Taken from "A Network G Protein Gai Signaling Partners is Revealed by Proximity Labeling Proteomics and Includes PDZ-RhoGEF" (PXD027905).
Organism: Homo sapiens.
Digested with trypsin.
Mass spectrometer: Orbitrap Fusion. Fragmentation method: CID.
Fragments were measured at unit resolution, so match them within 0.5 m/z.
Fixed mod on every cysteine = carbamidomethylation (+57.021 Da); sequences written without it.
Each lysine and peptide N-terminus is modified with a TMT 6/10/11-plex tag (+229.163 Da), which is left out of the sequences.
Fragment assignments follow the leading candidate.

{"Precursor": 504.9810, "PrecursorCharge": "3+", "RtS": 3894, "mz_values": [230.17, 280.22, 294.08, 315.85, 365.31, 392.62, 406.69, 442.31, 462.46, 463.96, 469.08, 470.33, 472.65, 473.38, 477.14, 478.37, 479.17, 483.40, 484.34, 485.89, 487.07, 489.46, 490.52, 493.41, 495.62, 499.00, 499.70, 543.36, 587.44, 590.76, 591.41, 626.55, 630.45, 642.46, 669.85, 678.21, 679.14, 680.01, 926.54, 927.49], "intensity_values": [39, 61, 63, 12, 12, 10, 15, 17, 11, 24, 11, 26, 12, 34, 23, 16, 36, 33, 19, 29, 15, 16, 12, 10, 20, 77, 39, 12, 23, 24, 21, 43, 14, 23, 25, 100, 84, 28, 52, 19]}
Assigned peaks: prec-H2O+++ at 499.00, b1++ at 294.08, y10+ at 926.54, b9++ at 626.55, b6++ at 485.89, b10++ at 669.85, b8++ at 590.76, y10++ at 463.96, b1+ at 587.44, y10+ 13C at 927.49, b5++ at 442.31, y6+ at 630.45, y6++ at 315.85, y5+ at 543.36
Likeliest peptide: KPGAASPLASR
Conf.: 0.99
Calculated mass: 1511.9190 Da
Precursor error: +1.5 ppm
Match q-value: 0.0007
Residues whose order the peaks leave open: P2-A5, P7-L8